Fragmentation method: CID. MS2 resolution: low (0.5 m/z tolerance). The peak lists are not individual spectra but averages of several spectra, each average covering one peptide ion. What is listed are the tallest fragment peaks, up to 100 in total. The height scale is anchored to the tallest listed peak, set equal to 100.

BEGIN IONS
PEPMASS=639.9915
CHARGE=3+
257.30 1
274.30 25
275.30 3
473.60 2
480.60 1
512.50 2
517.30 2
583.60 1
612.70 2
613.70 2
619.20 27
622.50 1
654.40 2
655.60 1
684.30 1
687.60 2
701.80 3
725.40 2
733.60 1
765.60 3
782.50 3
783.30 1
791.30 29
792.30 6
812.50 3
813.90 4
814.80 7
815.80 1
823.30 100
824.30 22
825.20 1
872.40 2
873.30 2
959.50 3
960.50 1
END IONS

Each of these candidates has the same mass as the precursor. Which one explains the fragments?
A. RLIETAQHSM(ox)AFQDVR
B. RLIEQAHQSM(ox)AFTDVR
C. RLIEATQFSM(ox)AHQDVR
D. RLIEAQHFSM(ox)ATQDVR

C.

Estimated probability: 0.99
Marked peaks:
b14^2	823.30
y2	274.30
b14-H2O^2	813.90
b7	812.50
b13^2	765.60
y6	725.40